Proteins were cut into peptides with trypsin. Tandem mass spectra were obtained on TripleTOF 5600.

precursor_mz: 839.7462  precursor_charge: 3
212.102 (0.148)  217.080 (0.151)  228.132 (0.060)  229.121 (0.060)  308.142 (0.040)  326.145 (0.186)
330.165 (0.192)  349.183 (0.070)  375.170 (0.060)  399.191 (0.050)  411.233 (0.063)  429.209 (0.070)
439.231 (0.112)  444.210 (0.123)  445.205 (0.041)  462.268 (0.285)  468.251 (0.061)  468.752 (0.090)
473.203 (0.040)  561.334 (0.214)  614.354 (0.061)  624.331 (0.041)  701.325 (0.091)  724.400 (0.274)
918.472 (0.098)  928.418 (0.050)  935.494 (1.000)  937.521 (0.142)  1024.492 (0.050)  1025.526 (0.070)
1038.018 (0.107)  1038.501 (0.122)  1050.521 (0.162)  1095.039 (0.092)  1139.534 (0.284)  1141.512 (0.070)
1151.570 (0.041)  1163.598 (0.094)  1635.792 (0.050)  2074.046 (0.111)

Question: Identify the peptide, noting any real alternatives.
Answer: TDLNPNNLKGGDDLDPNYVLSSR
ID confidence: 0.99
Other candidates: none

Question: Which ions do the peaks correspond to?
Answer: 212.102 (internal NP); 217.080 (b(2)); 228.132 (internal LN); 326.145 (internal NPN); 330.165 (b(3)); 349.183 (y(3)); 439.231 (internal LNPN); 444.210 (b(4)); 462.268 (y(4)); 468.251 (y(8)^2); 561.334 (y(5)); 724.400 (y(6)); 918.472 (y(8)-NH3); 935.494 (y(8)); 1050.521 (y(9)); 1163.598 (y(10)); 1635.792 (y(15))

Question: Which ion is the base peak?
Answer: The peak at m/z 935.494 is the ion y(8), which here means the last 8 residues (PNYVLSSR), charge 1+.

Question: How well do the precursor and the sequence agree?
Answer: The error is +1.0 ppm, given a calculated m/z of 839.7454.